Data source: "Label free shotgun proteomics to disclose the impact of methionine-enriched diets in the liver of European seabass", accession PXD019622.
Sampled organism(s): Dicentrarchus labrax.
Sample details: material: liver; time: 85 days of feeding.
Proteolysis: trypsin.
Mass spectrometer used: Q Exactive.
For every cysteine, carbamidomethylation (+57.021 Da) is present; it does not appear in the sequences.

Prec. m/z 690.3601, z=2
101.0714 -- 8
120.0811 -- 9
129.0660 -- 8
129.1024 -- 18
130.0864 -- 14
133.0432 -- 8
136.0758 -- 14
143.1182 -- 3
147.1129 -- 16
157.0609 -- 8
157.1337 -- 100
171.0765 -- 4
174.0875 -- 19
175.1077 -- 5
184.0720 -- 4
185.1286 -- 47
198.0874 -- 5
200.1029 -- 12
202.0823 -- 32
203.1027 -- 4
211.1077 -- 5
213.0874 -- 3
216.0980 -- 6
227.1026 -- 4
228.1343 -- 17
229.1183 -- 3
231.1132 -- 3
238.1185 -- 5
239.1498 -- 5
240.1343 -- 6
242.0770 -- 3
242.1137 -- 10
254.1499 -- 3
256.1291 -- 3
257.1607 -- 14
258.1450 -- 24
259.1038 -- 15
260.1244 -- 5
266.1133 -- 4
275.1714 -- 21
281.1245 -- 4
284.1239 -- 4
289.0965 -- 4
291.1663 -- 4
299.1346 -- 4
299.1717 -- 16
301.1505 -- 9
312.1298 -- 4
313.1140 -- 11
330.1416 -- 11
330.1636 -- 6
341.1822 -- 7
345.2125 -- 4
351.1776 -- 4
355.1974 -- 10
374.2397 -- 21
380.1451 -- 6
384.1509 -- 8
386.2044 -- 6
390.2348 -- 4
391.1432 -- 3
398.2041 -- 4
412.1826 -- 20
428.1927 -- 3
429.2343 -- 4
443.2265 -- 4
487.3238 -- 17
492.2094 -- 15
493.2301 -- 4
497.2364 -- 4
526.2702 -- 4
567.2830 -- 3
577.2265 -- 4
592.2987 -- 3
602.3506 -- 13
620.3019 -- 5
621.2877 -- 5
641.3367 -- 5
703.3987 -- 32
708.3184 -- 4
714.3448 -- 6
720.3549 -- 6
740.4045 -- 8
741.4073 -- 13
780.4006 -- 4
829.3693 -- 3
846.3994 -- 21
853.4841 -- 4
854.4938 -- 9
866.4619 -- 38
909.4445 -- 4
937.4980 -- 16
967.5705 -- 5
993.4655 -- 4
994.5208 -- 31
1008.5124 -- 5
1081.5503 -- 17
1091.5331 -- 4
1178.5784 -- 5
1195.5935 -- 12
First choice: ALNSGAYTDLVQK (prob. 0.99)
PTMs: none
Formula: C60H98N16O21
Theoretical neutral mass: 1378.7092 Da
Intensity explained: 64%
Cleavages seen: 11 of 12
Protein: Palmitoyl-protein thioesterase 1 (ppt1, A0A8P4GG57)
Position in protein: 177-189
Precursor neutral mass: 1378.706 Da
Stretches of unproven order: A1-L2
Fragment annotation: 101.0714 is Q immonium | 129.0660 is GA internal | 129.1024 is y_1-H2O | 130.0864 is y_1-NH3 | 136.0758 is Y immonium | 147.1129 is y_1 | 157.1337 is a_2 | 174.0875 is NS-CO internal | 184.0720 is NS-H2O internal | 185.1286 is b_2 | 198.0874 is SGA-H2O internal | 202.0823 is NS internal | 216.0980 is SGA internal | 228.1343 is LN internal | 229.1183 is DL internal | 257.1607 is y_2-H2O | 258.1450 is y_2-NH3 | 259.1038 is NSG internal | 275.1714 is y_2 | 299.1717 is b_3 | 330.1416 is NSGA internal | 330.1636 is TDL internal | 374.2397 is y_3 | 380.1451 is YTD internal | 386.2044 is b_4 | 429.2343 is TDLV internal | 443.2265 is b_5 | 487.3238 is y_4 | 493.2301 is YTDL internal | 497.2364 is b_6-NH3 | 602.3506 is y_5 | 703.3987 is y_6 | 866.4619 is y_7 | 937.4980 is y_8 | 994.5208 is y_9 | 1081.5503 is y_10 | 1178.5784 is y_11-NH3 | 1195.5935 is y_11